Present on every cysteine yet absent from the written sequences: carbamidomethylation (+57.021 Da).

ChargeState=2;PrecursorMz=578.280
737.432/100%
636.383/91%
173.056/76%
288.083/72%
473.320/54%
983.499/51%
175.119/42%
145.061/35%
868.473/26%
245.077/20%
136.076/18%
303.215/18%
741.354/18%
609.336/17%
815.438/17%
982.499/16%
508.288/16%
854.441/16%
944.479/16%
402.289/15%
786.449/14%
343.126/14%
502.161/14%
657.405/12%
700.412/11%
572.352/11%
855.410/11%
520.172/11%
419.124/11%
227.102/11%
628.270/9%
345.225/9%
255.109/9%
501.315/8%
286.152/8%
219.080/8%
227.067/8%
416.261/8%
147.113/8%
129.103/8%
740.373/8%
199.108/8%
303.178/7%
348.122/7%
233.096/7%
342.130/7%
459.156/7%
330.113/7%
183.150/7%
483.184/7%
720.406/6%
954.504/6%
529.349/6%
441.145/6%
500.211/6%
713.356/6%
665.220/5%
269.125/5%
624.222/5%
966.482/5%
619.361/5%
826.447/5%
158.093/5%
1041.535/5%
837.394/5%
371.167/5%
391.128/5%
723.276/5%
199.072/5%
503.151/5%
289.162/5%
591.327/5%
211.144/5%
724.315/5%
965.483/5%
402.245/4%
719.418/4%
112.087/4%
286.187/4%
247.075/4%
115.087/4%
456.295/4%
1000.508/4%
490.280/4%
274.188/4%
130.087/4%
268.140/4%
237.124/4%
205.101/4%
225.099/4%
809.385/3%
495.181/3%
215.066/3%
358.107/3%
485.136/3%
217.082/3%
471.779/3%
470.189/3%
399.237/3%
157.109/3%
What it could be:
  [Carbamyl]-EDMTYAVRK [secure]
PTMs: carbamylation on the N-terminus | Chemical formula: C48H78N14O17S | Calculated mass: 1154.5390 Da | Matched intensity: 56% | From protein: Serine/arginine-rich splicing factor 1 (SRSF1, Q07955) | Residues: 166-174 | Protein's organism: Homo sapiens | Measured neutral mass: 1154.545 Da | Order taken from the database: A6-V7
Matched peaks:
112.09: Imm-R-17
129.10: y(1)-18
130.09: y(1)-17
136.08: Imm-Y
145.06: a(1)
147.11: y(1)
173.06: b(1)
205.10: int. MT-28
219.08: int. DM-28
233.10: int. MT
247.08: int. DM
286.19: y(2)-17
288.08: b(2)
303.22: y(2)
330.11: int. DMT-18
348.12: int. DMT
391.13: a(3)
419.12: b(3)
456.30: y(4)-17
473.32: y(4)
490.28: int. YAVR
502.16: b(4)-18
520.17: b(4)
619.36: y(5)-17
636.38: y(5)
665.22: b(5)-18
719.42: y(6)-18
720.41: y(6)-17
737.43: y(6)
868.47: y(7)
965.48: y(8)-18
966.48: y(8)-17
983.50: y(8)
Probably co-isolated: LPEDQAVINR (2+), giving y(1) 175.12, b(2) 211.14, y(2) 289.16, y(3) 402.25, y(4) 501.32, y(5) 572.35, y(6) 700.41, y(7) 815.44, y(8) 944.48, y(9) 1041.54

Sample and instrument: Taxon: Homo sapiens. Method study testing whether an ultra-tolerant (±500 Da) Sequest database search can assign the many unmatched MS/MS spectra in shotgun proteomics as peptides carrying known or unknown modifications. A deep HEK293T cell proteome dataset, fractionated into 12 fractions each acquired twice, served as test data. The sample: strain: HEK293T; material: cells; method: Q Exactive, data-dependent MS/MS. Enzymatic digestion was performed using trypsin. Fragmentation by HCD.